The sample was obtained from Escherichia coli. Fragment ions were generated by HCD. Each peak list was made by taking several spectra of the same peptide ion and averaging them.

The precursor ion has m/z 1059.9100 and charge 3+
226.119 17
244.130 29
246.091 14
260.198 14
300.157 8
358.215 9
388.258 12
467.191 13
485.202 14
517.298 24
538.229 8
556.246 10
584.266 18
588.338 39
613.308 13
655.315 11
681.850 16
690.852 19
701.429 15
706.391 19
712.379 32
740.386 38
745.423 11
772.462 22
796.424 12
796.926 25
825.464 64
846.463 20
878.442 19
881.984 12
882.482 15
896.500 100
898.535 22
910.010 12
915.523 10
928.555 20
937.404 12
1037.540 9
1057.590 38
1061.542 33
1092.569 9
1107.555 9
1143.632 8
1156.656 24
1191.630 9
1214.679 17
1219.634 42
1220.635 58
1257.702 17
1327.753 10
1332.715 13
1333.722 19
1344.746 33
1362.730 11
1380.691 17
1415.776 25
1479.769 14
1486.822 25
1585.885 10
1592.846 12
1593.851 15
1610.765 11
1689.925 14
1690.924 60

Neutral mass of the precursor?
Mass (neutral) 3176.708 Da, computed as (m/z − 1.00728) × 3.

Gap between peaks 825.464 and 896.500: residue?
The step is 71.036; alanine (A) has residue mass 71.037 and matches it.

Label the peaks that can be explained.
- y2, 260.198
- y3, 388.258
- y4, 517.298
- y5, 588.338
- y6, 701.429
- y7, 772.462
- y8, 928.555
- y9, 1057.590
- y10, 1156.656
- y11, 1257.702
- y12, 1344.746
- y13, 1415.776
- y14, 1486.822
- y15, 1585.885
- b5, 613.308
- b6, 712.379
- b7, 825.464
- b8, 896.500
- b13, 1380.691
- b13²⁺, 690.852
- b14, 1479.769
- b14²⁺, 740.386
- b15, 1592.846
- b15²⁺, 796.926
- b16²⁺, 846.463
- b17²⁺, 881.984
- b13-H2O²⁺, 681.850
- internal PNGSE, 485.202
- internal PNGSEV, 584.266
- b17²⁺ iso1, 882.482
- b15 iso1, 1593.851

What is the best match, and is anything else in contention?
1) HIYAQVIAPNGSEVLVAASTVEK(+27.99)AIAEQLK - firm

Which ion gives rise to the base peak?
The peak at m/z 896.500 belongs to b8, i.e. the first 8 residues (HIYAQVIA), charge 1+.

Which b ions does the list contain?
b5, b6, b7, b8, b13, b14, b15, b16 and b17.